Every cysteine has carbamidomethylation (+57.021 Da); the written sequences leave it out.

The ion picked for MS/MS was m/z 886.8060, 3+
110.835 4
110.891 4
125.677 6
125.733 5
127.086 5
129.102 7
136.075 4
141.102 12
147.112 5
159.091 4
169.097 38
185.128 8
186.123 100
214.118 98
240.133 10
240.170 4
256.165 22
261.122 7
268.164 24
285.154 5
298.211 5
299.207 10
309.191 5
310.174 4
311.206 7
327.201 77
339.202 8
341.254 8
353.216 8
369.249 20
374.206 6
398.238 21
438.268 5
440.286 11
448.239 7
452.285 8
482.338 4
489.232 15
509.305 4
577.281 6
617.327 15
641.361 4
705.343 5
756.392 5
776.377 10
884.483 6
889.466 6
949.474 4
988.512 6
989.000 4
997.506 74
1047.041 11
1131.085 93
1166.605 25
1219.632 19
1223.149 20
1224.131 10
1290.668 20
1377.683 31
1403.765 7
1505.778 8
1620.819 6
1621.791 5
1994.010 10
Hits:
* NVLAPAVPYLDKPEYVIAQETAEK | very strong, 99%
Modifications: none | Formula: C122H192N28O38 | Bonds covered: 14 of 23 | Precursor neutral mass: 2657.396 Da
Explained peaks: 129.102 = y1-H2O; 136.075 = immonium Y; 141.102 = internal AP-CO; 147.112 = y1; 169.097 = internal AP; 185.128 = internal LA; 186.123 = a2; 214.118 = b2; 240.133 = internal APA; 261.122 = internal PY; 268.164 = internal PAV; 299.207 = a3; 309.191 = b3-H2O; 310.174 = b3-NH3; 327.201 = b3; 339.202 = internal APAV; 353.216 = internal LAPA; 374.206 = internal PYL; 398.238 = b4; 448.239 = y4; 489.232 = internal PYLD; 577.281 = y5; 617.327 = internal PYLDK; 641.361 = b12²⁺; 705.343 = y6; 776.377 = y7; 889.466 = y8; 989.000 = y17-NH3²⁺; 997.506 = y17²⁺; 1047.041 = y18²⁺; 1131.085 = y20²⁺; 1166.605 = y21²⁺; 1223.149 = y22²⁺; 1377.683 = y12; 1505.778 = y13; 1620.819 = y14; 1994.010 = y17

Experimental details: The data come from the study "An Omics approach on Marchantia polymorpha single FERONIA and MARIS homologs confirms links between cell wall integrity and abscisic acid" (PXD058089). organism=Marchantia polymorpha. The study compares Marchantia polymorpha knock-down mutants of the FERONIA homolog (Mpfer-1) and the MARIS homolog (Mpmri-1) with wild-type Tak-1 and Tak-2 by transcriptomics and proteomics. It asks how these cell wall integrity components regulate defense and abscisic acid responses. Sample details: run type: fraction series; material: thallus with rhizoids; pooled conditions: Tak-1, Tak-2, Mpfer-1, Mpmri-1; extract: strong cation exchange fractionation; fraction: SCX fraction 6. Proteolysis: trypsin. Which instrument and fragmentation? Q Exactive Plus and HCD.